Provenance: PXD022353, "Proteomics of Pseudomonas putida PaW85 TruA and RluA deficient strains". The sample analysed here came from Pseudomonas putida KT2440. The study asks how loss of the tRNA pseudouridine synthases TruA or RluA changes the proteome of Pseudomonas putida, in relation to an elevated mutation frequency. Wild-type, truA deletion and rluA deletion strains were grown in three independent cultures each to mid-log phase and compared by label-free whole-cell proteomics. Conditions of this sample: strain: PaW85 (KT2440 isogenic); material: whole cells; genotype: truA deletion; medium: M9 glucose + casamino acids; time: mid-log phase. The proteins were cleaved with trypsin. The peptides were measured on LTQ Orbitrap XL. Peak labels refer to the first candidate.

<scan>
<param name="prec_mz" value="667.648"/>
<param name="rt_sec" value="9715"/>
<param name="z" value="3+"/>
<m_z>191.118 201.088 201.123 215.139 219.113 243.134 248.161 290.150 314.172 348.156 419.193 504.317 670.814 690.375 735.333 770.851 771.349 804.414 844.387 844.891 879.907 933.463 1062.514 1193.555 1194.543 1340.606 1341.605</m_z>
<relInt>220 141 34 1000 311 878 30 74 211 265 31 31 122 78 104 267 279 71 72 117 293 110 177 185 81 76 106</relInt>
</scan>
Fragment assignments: int. AF-CO at 191.118, int. EA at 201.088, a2 at 215.139, int. AF at 219.113, b2 at 243.134, y2 at 248.161, int. AFA at 290.150, b3 at 314.172, int. EAF at 348.156, int. EAFA at 419.193, y4 at 504.317, y11++ at 670.814, y6 at 690.375, y12++ at 735.333, y13++ at 770.851, y13++ 13C at 771.349, y7 at 804.414, y14++ at 844.387, y14++ 13C at 844.891, y15++ at 879.907, y8 at 933.463, y9 at 1062.514, y10 at 1193.555, y11 at 1340.606, y11 13C at 1341.605
Likeliest peptide: LEAFAEFMEENGEKQTK
Probability correct: 99%
Neutral mass: 1999.922 Da